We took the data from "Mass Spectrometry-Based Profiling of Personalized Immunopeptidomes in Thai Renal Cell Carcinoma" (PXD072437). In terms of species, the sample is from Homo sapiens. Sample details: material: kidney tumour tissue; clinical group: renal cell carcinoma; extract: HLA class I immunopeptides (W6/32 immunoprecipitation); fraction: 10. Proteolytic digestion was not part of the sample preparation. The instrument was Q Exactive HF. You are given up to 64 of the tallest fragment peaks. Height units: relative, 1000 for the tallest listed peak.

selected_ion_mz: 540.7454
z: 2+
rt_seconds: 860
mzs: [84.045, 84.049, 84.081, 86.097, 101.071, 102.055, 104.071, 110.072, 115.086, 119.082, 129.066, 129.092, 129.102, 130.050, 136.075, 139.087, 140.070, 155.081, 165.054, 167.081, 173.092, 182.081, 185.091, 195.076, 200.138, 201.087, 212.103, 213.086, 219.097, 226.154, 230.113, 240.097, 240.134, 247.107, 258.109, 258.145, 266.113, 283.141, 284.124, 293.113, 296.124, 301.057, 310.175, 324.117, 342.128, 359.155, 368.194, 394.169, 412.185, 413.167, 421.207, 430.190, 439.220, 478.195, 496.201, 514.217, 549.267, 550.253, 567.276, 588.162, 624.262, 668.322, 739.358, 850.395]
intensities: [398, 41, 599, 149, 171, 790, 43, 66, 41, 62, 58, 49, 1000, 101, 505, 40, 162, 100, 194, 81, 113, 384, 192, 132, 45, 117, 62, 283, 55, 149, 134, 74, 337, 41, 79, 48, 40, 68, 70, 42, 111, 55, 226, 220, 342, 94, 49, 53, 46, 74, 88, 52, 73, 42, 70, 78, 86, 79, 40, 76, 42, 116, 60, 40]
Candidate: (-17.03)-QTEATQEKY
Estimated probability: 0.99
Chemical formula: C46H69N11O19
Precursor error: -0.8 ppm
Matched intensity: 56%
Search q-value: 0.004
Neutral mass: 1079.476 Da
Order not fixed by the main ion series: Q1-T2
Annotation:
84.045	a1
84.081	immonium K-NH3
101.071	immonium Q
102.055	immonium E
136.075	immonium Y
182.081	y1
185.091	a2
195.076	b2-H2O
213.086	b2
310.175	y2
324.117	b3-H2O
342.128	b3
359.155	int. TQE
413.167	b4
421.207	y3-H2O
430.190	int. EATQ
439.220	y3
496.201	b5-H2O
514.217	b5
549.267	y4-H2O
550.253	y4-NH3
567.276	y4
624.262	b6-H2O
668.322	y5
739.358	y6
850.395	y7-H2O